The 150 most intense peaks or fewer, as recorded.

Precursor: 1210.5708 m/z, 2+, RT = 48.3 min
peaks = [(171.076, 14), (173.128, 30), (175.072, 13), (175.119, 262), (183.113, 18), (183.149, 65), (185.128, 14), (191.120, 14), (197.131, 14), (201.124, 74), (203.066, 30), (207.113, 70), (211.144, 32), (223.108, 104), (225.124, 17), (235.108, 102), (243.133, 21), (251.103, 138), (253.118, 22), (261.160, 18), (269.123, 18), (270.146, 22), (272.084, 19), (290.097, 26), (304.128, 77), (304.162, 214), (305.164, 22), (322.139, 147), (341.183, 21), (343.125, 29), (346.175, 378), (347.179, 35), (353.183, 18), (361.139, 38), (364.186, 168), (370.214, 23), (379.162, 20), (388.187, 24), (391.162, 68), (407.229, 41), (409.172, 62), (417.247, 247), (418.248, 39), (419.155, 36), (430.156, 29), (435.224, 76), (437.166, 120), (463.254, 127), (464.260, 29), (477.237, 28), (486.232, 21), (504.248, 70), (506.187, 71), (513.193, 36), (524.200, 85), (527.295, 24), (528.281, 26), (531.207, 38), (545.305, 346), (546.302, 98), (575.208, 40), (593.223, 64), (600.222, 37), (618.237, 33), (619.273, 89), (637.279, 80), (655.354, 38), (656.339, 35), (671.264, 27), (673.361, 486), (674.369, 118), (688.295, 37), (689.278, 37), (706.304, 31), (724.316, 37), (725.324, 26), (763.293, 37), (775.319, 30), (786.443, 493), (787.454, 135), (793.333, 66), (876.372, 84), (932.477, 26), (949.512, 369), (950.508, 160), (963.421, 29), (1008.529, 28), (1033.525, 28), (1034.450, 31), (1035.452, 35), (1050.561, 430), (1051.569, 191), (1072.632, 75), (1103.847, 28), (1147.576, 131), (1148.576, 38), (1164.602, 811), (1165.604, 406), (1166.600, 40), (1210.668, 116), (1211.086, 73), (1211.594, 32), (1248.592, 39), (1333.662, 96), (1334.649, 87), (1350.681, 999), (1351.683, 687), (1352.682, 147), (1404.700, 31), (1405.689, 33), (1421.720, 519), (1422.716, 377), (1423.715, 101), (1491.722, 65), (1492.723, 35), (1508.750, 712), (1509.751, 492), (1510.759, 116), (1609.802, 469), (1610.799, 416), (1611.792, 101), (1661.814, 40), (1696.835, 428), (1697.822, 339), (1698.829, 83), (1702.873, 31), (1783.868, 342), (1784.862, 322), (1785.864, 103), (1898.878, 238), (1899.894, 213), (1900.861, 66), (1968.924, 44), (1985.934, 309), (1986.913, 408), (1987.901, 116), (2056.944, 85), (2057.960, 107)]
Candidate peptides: {"LSYASDSSTSAWNTYLQQIER": "99%"}
Modified residues: none; Chemical formula: C105H158N28O38; Calculated monoisotopic mass: 2419.1292 Da; Precursor error: -0.9 ppm; Matched intensity: 81%; Bonds covered: 19 of 20; Neutral mass: 2419.127 Da
Peak labels: {"173.13": "a2", "175.07": "internal-SS", "175.12": "y1", "183.11": "b2-H2O", "201.12": "b2", "203.07": "internal-SD", "207.11": "internal-YA-CO", "223.11": "internal-SY-CO", "225.12": "internal-IE-H2O", "235.11": "internal-YA", "243.13": "internal-IE", "251.10": "internal-SY", "290.10": "internal-SDS", "304.13": "internal-SYA-H2O", "304.16": "y2", "305.16": "y2 iso1", "322.14": "internal-SYA", "346.18": "b3-H2O", "347.18": "b3-H2O iso1", "364.19": "b3", "379.16": "internal-NTY", "407.23": "a4", "409.17": "internal-SYAS", "417.25": "y3", "418.25": "y3 iso1", "435.22": "b4", "437.17": "internal-YASD", "504.25": "b5-H2O", "527.30": "y4-H2O", "528.28": "y4-NH3", "545.31": "y4", "619.27": "b6-H2O", "637.28": "b6", "655.35": "y5-H2O", "656.34": "y5-NH3", "673.36": "y5", "674.37": "y5 iso1", "706.30": "b7-H2O", "724.32": "b7", "725.32": "b7 iso1", "786.44": "y6", "793.33": "b8-H2O", "932.48": "y7-NH3", "949.51": "y7", "950.51": "y7 iso1", "1033.53": "y8-NH3", "1050.56": "y8", "1051.57": "y8 iso1", "1147.58": "y9-NH3", "1148.58": "y9-NH3 iso1", "1164.60": "y9", "1165.60": "y9 iso1", "1166.60": "y9 iso2", "1333.66": "y10-NH3", "1350.68": "y10", "1351.68": "y10 iso1", "1352.68": "y10 iso2", "1404.70": "y11-NH3", "1421.72": "y11", "1422.72": "y11 iso1", "1423.72": "y11 iso2", "1491.72": "y12-NH3", "1492.72": "y12-NH3 iso1", "1508.75": "y12", "1509.75": "y12 iso1", "1510.76": "y12 iso2", "1609.80": "y13", "1610.80": "y13 iso1", "1611.79": "y13 iso2", "1696.84": "y14", "1783.87": "y15", "1784.86": "y15 iso1", "1785.86": "y15 iso2", "1898.88": "y16", "1899.89": "y16 iso1", "1985.93": "y17", "2056.94": "y18", "2057.96": "y18 iso1"}

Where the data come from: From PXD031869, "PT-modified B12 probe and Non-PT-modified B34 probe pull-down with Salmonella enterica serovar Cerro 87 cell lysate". Taxon: Salmonella enterica subsp. enterica serovar Cerro. Streptavidin bead pull-down with biotinylated DNA probes, SDS-PAGE, in-gel trypsin digestion, Strata X desalting, nano-LC C18 (44 min gradient), Q Exactive HCD MS/MS, Mascot search. The sample: strain: Cerro 87; material: cell lysate pull-down; medium: LB; treatment: PT-modified DNA probe B12 pull-down. The protease here was trypsin. The experiment used Q Exactive as its mass spectrometer.